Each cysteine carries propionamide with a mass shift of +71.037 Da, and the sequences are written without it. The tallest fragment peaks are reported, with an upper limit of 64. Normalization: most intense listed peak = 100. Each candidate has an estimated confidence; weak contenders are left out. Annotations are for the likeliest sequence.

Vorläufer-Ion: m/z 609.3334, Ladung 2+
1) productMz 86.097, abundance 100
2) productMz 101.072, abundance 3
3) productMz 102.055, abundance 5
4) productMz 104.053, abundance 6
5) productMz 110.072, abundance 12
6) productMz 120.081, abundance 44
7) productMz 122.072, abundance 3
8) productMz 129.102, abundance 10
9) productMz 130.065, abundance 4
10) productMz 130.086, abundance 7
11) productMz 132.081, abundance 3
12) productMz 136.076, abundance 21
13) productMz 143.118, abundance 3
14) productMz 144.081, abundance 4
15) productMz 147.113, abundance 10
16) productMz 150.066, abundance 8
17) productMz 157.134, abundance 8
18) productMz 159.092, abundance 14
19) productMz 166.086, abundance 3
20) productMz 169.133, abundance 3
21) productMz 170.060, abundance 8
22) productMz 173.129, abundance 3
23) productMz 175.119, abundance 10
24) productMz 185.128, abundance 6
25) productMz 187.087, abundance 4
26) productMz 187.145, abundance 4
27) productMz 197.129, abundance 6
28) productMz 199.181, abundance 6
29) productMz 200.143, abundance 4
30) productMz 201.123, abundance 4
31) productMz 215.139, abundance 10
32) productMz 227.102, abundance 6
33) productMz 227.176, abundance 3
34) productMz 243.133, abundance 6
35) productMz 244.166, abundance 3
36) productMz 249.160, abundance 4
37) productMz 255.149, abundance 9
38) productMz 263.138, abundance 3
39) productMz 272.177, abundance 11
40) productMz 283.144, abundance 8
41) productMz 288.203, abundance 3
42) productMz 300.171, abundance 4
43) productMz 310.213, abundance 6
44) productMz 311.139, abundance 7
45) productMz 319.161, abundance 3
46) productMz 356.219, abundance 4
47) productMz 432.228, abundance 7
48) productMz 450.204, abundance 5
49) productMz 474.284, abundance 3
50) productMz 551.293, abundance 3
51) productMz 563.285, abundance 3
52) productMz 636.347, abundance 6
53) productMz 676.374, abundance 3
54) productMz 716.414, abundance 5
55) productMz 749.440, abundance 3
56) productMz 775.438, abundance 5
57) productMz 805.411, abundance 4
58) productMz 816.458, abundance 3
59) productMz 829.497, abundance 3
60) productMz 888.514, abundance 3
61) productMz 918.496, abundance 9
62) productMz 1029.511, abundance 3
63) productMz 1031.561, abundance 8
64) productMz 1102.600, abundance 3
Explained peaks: 147.113 (y1 +K); 319.161 (y3 +GD); 450.204 (y4 +M); 563.285 (y5 +L); 676.374 (y6 +L); 805.411 (y7 +E); 918.496 (y8 +L); 300.171 (b2 +WL); 129.102 (y1-H2O); 130.086 (y1-NH3); 272.177 (a2); 356.219 (internal-LLE); 86.097 (imm(L/I)); 102.055 (imm(E)); 104.053 (imm(M)); 159.092 (imm(W))
Matches:
* WLLELLMGDK (prob. 99%)
Mods: none
Calculated mass: 1216.6526 Da
Share of listed intensity explained: 40%
Bonds covered: 7 of 9
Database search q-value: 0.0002
Protein match: Type 2 lactosamine alpha-2,3-sialyltransferase (ST3GAL6, Q9Y274)
Location: 196-205
Measured neutral mass: 1216.652 Da

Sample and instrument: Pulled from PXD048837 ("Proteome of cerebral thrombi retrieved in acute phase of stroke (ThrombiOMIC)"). Taxonomy: Homo sapiens. Conditions of this sample: material: cerebral thrombus; clinical group: acute ischemic stroke with large vessel occlusion; treatment: mechanical thrombectomy; extract: gel portion 130-40 kDa, in-gel tryptic digest. The sample was digested using trypsin. For these measurements the instrument was Q Exactive and fragmentation was done by HCD.